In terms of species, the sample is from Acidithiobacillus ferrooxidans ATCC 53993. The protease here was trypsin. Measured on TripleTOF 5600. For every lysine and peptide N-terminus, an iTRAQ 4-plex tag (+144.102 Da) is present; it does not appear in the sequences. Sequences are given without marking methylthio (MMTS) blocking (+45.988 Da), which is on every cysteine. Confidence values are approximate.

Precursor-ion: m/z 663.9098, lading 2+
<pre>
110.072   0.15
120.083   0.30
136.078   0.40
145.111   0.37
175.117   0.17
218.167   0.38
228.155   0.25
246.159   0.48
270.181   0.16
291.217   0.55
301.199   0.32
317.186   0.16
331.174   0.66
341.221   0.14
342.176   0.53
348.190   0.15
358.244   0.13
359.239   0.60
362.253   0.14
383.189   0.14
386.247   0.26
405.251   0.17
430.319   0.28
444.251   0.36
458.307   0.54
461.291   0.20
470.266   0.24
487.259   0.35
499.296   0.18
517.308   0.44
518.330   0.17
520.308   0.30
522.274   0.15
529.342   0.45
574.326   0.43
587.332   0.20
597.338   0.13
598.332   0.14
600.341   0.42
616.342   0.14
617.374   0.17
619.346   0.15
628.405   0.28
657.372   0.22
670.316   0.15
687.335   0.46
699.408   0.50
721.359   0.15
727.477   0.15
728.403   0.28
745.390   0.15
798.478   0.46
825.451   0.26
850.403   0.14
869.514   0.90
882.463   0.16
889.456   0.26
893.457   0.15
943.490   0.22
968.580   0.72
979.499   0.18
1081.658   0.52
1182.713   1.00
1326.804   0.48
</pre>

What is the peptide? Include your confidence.
TLVAVVLGAPSR - 99%

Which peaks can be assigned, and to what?
869.51 (y9), 968.58 (y10), 359.24 (b2), 458.31 (b3), 342.18 (y3-NH3), 1081.66 (y11), 699.41 (y7), 1326.80 (parent), 798.48 (y8), 529.34 (b4), 600.34 (y6), 487.26 (y5), 628.41 (b5), 175.12 (y1), 270.18 (internal VAV), 727.48 (b6)